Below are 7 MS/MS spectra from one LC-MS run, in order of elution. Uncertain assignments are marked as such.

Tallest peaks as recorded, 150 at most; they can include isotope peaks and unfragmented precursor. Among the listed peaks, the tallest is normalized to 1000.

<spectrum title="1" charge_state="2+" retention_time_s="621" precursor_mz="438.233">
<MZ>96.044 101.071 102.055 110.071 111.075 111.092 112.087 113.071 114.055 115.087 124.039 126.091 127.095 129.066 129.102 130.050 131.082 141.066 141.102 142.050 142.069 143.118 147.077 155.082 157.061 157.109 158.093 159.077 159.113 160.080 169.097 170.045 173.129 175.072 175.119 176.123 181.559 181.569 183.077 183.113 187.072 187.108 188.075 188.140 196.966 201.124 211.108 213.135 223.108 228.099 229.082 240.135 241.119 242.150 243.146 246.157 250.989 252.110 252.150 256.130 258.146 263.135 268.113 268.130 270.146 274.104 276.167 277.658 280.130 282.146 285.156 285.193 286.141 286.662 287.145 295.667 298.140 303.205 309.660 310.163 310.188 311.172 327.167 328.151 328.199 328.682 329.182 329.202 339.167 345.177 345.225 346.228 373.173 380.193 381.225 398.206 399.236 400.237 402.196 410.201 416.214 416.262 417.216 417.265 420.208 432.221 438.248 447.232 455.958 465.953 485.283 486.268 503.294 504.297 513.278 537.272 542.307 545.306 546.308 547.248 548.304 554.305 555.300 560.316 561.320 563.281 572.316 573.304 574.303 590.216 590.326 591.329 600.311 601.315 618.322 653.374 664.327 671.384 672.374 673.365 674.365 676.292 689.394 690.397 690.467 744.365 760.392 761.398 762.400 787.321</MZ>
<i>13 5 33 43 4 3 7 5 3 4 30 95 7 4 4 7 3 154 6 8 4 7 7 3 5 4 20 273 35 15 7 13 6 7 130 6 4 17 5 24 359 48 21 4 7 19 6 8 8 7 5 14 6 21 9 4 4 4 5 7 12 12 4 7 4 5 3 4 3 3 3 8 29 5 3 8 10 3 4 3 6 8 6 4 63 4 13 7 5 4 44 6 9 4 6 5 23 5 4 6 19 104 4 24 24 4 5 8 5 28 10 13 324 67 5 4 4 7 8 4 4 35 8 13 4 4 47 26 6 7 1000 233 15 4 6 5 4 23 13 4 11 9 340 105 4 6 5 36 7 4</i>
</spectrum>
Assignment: GEVSSAK(ac)R
Confidence in the match: very high
Calculated mass: 874.4508 Da
Explained intensity: 81%
Interpreted peaks:
102.055 → imm(E)
112.087 → imm(R-NH3)
126.091 → imm(K(ac)-NH3)
127.095 → imm(K(ac)-NH3) M+1
143.118 → imm(K(ac))
147.077 → internal SS-CO
157.061 → internal SS-H2O
157.109 → y1-H2O
158.093 → y1-NH3
159.077 → a2
159.113 → internal VS-CO
160.080 → a2 M+1
169.097 → internal VS-H2O
175.072 → internal SS
175.119 → y1
176.123 → y1 M+1
187.072 → b2
187.108 → internal VS
188.075 → b2 M+1
242.150 → internal AK(ac)
243.146 → y4-H2O++
252.150 → y4++
258.146 → a3
268.130 → b3-H2O
286.141 → b3
286.662 → y5-H2O++
287.145 → b3 M+1
295.667 → y5++
311.172 → internal SAK(ac)-H2O
328.199 → y2-NH3
329.182 → internal SAK(ac)
329.202 → y2-NH3 M+1
345.177 → a4
345.225 → y2
346.228 → y2 M+1
373.173 → b4
399.236 → y3-NH3
400.237 → y3-NH3 M+1
416.214 → internal SSAK(ac)
416.262 → y3
417.216 → internal SSAK(ac) M+1
417.265 → y3 M+1
485.283 → y4-H2O
486.268 → y4-NH3
503.294 → y4
504.297 → y4 M+1
572.316 → y5-H2O
573.304 → y5-NH3
574.303 → y5-NH3 M+1
590.326 → y5
591.329 → y5 M+1
671.384 → y6-H2O
672.374 → y6-NH3
689.394 → y6
690.397 → y6 M+1

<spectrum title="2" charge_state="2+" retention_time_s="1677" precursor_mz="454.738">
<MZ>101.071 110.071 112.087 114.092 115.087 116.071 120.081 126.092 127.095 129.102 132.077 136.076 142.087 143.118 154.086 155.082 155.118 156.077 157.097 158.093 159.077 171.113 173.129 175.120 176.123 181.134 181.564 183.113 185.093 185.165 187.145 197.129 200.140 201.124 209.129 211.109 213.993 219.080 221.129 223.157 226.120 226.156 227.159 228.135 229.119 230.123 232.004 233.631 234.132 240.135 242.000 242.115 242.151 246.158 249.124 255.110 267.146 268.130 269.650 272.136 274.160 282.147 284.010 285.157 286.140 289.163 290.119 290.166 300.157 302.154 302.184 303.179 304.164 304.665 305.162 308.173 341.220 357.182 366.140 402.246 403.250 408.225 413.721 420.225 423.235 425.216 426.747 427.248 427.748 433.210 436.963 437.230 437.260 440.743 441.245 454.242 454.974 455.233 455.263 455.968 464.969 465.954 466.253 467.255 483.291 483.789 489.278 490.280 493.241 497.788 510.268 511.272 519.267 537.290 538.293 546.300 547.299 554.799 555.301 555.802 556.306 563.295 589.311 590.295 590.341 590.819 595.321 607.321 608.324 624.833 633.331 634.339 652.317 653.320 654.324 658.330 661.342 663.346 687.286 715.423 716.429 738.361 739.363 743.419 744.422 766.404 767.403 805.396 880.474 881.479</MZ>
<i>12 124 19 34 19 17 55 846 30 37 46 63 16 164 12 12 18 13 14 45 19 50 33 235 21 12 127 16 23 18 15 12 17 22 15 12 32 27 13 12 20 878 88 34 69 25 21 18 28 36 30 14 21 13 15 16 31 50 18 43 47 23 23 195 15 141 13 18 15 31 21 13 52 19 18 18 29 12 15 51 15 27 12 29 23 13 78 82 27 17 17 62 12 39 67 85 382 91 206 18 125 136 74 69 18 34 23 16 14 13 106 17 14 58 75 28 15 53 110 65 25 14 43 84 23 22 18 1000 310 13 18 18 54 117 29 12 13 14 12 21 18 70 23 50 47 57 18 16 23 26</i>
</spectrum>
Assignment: K(ac)MPSTFR
Confidence in the match: high
Calculated mass: 907.4586 Da
Explained intensity: 37%
Interpreted peaks:
112.087 → imm(R-NH3)
120.081 → imm(F)
126.092 → imm(K(ac)-NH3)
127.095 → imm(K(ac)-NH3) M+1
143.118 → a1
158.093 → y1-NH3
175.120 → y1
176.123 → y1 M+1
268.130 → internal PST-H2O
274.160 → a2
286.140 → internal PST
302.154 → b2
304.164 → y5++
304.665 → y5++ M+1
305.162 → y2-NH3
423.235 → y3
433.210 → internal PSTF
493.241 → y4-NH3
510.268 → y4
511.272 → y4 M+1
589.311 → y5-H2O
590.295 → y5-NH3
607.321 → y5
608.324 → y5 M+1
738.361 → y6
739.363 → y6 M+1

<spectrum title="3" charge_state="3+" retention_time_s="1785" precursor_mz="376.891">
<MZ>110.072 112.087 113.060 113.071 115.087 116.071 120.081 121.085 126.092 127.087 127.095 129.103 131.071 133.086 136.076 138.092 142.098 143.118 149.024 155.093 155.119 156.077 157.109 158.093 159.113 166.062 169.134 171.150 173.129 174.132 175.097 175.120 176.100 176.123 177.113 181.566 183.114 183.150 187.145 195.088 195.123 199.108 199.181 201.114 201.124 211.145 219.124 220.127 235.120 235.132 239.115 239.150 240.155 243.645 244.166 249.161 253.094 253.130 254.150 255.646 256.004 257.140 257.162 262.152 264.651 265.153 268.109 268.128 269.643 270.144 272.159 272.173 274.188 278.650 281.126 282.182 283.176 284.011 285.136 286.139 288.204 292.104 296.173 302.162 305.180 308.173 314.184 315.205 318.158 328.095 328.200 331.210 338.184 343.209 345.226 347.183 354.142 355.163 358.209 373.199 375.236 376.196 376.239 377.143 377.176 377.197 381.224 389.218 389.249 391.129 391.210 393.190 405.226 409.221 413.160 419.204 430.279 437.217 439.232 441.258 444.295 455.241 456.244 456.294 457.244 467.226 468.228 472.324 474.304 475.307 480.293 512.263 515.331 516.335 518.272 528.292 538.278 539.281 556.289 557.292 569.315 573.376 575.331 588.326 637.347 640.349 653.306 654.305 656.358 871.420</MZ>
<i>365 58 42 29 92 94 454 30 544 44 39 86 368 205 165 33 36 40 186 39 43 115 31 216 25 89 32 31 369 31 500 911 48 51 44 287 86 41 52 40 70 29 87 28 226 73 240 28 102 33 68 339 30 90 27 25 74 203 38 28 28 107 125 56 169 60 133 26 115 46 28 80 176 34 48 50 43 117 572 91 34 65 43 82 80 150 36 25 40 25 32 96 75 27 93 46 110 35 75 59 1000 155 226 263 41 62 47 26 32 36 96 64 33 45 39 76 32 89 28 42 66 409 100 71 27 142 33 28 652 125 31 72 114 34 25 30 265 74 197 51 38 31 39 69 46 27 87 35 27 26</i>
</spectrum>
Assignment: FHK(ac)TVVTVR
Confidence in the match: very high
Calculated mass: 1127.6451 Da
Explained intensity: 52%
Interpreted peaks:
110.072 → imm(H)
112.087 → imm(R-NH3)
120.081 → imm(F)
121.085 → imm(F) M+1
126.092 → imm(K(ac)-NH3)
127.095 → imm(K(ac)-NH3) M+1
143.118 → imm(K(ac))
157.109 → y1-H2O
158.093 → y1-NH3
173.129 → internal TV-CO
174.132 → internal TV-CO M+1
175.120 → y1
176.123 → y1 M+1
183.114 → internal TV-H2O
201.124 → internal TV
244.166 → internal K(ac)T-CO
254.150 → internal K(ac)T-H2O
257.140 → a2
257.162 → y2-NH3
269.643 → b4-H2O++
270.144 → b4-H2O++ M+1
272.159 → internal K(ac)T
274.188 → y2
278.650 → b4++
282.182 → y7+++
285.136 → b2
286.139 → b2 M+1
308.173 → internal HK(ac)
358.209 → y3-NH3
375.236 → y3
376.239 → y3 M+1
391.210 → internal HK(ac)T-H2O
409.221 → internal HK(ac)T
455.241 → b3
456.244 → b3 M+1
456.294 → y4-H2O
457.244 → b3 M+2
474.304 → y4
475.307 → y4 M+1
528.292 → a4
538.278 → b4-H2O
539.281 → b4-H2O M+1
556.289 → b4
557.292 → b4 M+1
573.376 → y5
637.347 → b5-H2O

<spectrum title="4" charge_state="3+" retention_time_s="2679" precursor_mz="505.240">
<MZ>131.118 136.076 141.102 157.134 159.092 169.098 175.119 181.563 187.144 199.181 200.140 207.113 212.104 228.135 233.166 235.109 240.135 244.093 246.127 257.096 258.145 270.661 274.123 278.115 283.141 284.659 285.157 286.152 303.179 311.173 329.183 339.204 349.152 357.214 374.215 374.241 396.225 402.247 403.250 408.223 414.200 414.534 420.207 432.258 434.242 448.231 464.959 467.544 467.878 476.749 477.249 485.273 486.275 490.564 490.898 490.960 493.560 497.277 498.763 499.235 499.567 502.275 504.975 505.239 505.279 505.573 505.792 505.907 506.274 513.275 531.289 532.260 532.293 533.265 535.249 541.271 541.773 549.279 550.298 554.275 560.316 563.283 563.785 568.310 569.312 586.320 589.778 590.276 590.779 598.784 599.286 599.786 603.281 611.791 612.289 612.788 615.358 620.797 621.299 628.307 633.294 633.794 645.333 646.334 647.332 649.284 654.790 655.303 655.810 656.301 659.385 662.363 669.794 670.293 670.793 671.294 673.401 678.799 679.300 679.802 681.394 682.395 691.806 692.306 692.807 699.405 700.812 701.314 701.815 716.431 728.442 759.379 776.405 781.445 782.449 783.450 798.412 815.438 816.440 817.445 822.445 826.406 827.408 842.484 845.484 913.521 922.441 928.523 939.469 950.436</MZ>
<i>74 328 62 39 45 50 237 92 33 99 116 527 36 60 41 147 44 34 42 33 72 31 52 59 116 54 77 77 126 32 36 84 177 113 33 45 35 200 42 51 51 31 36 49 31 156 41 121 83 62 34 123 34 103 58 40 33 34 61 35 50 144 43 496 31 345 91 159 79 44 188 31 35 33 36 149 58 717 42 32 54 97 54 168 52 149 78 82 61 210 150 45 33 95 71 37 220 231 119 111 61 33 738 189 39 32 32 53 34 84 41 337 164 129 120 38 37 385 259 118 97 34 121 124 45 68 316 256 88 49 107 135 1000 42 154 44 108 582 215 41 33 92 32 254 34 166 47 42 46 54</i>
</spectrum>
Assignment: no peptide assigned

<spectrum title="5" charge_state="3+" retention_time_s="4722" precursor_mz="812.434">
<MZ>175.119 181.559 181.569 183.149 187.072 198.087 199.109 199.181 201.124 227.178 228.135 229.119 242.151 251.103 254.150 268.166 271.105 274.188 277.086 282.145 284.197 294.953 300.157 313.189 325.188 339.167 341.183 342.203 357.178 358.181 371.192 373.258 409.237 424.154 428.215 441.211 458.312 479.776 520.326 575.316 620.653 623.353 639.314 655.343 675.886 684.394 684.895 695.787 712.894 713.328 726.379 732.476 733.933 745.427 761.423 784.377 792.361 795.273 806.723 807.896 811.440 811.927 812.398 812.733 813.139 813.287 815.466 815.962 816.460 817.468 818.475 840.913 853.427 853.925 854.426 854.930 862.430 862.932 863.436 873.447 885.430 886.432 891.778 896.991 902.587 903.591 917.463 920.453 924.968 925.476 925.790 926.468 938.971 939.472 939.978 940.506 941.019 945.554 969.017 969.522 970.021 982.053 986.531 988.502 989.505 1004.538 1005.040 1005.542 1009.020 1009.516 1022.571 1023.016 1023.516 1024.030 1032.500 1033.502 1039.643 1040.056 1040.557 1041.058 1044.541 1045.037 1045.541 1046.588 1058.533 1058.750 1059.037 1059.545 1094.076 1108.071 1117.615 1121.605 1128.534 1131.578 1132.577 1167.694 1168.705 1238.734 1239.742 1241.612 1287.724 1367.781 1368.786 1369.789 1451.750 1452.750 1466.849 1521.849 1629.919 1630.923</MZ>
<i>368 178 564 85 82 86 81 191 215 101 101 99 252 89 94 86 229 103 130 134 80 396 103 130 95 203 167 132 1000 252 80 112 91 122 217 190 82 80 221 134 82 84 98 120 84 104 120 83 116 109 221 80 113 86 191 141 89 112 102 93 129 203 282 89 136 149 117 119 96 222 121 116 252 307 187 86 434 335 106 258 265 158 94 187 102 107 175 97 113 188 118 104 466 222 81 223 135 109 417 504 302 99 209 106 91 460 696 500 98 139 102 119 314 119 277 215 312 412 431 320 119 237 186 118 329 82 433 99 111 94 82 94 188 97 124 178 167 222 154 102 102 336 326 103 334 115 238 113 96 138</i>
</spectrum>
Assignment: unassigned

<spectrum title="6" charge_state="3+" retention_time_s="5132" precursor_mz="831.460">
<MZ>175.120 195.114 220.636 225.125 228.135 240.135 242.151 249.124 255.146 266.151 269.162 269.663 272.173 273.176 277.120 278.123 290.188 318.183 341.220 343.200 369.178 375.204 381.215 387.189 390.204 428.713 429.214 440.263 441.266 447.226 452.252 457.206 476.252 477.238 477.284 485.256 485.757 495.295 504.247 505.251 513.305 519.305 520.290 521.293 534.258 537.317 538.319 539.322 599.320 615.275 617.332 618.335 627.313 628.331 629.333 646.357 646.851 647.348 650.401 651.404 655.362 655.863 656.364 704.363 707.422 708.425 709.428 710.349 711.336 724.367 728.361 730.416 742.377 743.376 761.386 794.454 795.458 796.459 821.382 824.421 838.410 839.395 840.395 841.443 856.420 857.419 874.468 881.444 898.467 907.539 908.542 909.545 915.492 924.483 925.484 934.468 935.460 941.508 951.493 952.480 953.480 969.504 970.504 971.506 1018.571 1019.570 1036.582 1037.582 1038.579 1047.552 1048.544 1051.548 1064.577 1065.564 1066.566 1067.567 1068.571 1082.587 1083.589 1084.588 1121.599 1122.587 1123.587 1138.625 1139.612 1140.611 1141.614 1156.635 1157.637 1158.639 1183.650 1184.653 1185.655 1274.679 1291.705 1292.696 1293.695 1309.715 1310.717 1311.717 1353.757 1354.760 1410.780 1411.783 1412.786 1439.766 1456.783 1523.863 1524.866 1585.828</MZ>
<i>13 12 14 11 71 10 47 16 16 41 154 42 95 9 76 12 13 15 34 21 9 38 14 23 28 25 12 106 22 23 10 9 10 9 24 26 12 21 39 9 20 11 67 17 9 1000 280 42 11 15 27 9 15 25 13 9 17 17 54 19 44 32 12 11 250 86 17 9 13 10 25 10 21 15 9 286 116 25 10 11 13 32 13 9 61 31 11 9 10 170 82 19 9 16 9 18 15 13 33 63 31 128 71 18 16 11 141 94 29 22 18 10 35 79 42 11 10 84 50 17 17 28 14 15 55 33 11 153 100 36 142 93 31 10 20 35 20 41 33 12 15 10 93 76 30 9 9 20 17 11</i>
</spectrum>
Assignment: no peptide assigned

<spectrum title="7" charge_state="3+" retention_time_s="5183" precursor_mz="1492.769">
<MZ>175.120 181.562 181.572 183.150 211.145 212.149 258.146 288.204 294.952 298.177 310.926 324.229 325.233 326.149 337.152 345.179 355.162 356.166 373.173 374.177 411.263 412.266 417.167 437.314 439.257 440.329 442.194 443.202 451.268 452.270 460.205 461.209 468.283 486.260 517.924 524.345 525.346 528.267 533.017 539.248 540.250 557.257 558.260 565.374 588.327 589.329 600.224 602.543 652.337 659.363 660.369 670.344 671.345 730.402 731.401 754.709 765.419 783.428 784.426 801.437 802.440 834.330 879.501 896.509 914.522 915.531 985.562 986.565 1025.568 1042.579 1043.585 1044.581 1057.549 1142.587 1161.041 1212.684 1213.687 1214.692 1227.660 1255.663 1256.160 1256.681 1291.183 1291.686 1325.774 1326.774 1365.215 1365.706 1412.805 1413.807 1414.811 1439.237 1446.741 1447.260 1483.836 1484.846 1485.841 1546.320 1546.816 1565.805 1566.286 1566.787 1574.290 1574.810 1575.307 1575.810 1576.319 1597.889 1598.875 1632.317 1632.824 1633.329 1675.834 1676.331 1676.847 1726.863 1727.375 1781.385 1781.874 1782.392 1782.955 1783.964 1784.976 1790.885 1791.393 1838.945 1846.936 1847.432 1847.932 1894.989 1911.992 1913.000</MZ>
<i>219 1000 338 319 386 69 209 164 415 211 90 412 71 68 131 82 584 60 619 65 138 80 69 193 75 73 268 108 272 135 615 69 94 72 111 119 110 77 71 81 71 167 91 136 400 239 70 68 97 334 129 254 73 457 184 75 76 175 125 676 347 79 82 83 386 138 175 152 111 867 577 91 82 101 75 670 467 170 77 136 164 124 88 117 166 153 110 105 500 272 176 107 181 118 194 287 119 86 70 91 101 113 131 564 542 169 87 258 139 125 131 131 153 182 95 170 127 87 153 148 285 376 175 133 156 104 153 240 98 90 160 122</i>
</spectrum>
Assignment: unknown

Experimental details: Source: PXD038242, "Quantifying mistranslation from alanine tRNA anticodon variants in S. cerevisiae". The sample derives from Saccharomyces cerevisiae. The sample: material: cells; medium: medium lacking leucine and uracil. Digest: trypsin. Setup: Orbitrap Eclipse, HCD.